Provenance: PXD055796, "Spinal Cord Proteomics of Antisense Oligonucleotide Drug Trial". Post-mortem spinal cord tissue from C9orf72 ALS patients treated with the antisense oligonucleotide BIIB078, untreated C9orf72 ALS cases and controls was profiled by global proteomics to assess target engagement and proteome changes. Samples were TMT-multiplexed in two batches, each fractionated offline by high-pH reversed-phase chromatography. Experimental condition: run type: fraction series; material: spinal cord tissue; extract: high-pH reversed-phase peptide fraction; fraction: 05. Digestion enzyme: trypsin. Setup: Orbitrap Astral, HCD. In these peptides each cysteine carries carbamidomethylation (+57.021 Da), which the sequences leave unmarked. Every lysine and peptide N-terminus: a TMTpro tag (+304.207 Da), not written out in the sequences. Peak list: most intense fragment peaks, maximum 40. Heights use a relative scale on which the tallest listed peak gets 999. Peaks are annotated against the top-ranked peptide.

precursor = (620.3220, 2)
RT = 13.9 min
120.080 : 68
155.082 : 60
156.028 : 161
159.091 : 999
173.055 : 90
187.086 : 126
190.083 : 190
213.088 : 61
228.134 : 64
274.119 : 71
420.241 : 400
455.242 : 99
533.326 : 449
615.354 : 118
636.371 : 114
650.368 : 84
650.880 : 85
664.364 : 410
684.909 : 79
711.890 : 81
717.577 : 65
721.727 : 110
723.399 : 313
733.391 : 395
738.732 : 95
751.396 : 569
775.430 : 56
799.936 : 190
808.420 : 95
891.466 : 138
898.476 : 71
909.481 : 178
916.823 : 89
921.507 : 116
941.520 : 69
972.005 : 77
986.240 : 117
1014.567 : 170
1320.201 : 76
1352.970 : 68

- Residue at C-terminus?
  Glycine, i.e. G.

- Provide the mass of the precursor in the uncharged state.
  1238.629 Da [(m/z − 1.00728) × 2].

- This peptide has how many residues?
  8 residues.

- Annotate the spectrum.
  * 159.09 = imm W
* 751.40 = b4
* 533.33 = b2
* 664.36 = b3
* 420.24 = b1
* 733.39 = b4-H2O
* 723.40 = a4
* 190.08 = y2
* 636.37 = a3
* 173.06 = y2-NH3
* 274.12 = internal SW
* 228.13 = internal IN

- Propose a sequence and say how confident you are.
  DLMSWING
Reliability: 0.95
Lower-ranked matches: nothing close